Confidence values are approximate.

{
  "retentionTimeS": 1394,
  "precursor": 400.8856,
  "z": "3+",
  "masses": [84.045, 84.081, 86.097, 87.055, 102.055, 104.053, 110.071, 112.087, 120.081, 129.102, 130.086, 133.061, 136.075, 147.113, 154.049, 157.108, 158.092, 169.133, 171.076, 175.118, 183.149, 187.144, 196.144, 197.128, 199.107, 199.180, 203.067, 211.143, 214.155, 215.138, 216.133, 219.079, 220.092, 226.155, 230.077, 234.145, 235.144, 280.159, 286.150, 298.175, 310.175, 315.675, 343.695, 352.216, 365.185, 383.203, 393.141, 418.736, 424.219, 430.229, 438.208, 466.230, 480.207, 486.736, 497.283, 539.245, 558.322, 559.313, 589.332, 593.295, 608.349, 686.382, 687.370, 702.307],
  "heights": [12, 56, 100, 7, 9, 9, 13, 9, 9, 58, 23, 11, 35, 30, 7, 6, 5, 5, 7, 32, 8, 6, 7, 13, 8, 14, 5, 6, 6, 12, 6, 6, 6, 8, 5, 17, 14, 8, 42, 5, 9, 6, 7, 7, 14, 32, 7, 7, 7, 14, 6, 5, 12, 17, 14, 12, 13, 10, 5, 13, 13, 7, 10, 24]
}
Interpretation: REPPKIDMSK - 0.99
PTMs: none; Precursor error: +1.4 ppm; Bonds covered: 7 of 9; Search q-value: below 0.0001; Precursor neutral mass: 1199.635 Da
Peaks accounted for: imm E-H2O at 84.045 | imm K-NH3 at 84.081 | imm L/I at 86.097 | imm E at 102.055 | imm M at 104.053 | imm R-NH3 at 112.087 | y1-H2O at 129.102 | y1-NH3 at 130.086 | y1 at 147.113 | y2-H2O at 216.133 | y2 at 234.145 | b2 at 286.150 | b6-H2O++ at 352.216 | y3 at 365.185 | b3 at 383.203 | b7++ at 418.736 | y4 at 480.207 | y5 at 593.295 | b5 at 608.349

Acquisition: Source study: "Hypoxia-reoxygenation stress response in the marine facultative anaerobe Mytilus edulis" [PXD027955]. The origin of the sample is Mytilus edulis. Recorded for this sample: material: digestive gland mitochondria; extract: phosphoprotein enrichment; treatment: normoxic control. Enzyme used for proteolysis: trypsin. Instrument used: Q Exactive.